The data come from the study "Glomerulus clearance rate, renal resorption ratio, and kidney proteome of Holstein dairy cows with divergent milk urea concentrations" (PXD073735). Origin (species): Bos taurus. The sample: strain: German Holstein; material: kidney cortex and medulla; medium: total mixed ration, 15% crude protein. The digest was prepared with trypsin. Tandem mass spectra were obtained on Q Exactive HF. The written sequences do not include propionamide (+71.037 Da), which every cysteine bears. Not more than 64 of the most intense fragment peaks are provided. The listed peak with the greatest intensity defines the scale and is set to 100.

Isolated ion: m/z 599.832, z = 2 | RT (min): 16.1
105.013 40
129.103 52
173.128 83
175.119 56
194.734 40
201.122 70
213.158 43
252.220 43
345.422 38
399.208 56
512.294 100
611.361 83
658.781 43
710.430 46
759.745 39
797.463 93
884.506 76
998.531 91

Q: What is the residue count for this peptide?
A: It has 11 residues.

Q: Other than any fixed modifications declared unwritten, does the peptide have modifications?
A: No modifications to list.

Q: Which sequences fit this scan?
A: VTNSSVVISHR 0.99

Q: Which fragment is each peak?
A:
mz,ion
175.12,y1+
399.21,y3+
512.29,y4+
611.36,y5+
710.43,y6+
797.46,y7+
884.51,y8+
998.53,y9+
201.12,b2+
173.13,a2+
213.16,int VI

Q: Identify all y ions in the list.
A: y1, y3, y4, y5, y6, y7, y8 and y9.

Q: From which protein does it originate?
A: F-box only protein 6 (FBXO6, Q3SX24), residues 243 to 253.

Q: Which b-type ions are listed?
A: b2.